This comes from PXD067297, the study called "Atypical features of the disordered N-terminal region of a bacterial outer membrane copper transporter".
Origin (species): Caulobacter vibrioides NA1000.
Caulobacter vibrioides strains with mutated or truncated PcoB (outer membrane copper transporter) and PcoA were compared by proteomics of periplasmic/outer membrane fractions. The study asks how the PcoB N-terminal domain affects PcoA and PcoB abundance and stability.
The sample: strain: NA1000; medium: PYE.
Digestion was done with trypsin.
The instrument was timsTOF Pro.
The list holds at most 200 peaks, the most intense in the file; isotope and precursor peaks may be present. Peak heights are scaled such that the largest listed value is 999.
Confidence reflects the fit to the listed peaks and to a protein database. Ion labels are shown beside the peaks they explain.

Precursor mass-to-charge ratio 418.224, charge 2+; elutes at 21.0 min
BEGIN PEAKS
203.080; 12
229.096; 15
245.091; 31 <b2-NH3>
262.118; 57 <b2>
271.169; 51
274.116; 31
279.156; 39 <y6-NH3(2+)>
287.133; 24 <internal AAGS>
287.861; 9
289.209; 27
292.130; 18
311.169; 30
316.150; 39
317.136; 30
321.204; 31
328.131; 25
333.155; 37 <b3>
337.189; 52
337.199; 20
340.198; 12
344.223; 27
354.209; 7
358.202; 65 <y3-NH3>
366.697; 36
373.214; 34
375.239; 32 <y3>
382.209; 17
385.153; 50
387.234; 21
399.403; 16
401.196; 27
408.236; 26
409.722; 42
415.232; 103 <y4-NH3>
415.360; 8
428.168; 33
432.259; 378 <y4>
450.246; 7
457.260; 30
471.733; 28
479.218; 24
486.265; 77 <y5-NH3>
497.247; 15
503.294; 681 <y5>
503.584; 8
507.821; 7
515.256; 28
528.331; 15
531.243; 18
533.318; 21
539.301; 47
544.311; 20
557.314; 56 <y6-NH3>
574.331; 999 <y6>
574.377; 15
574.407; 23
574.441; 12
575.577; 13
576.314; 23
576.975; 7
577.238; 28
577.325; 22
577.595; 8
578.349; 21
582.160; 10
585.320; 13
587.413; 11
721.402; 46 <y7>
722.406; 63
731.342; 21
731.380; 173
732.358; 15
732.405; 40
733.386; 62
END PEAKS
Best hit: NFAAGSLR
Certainty: very strong, 99%
Mods: none | Matched intensity: 62% | Bonds covered: 5 of 7 | Taxon: Caulobacter vibrioides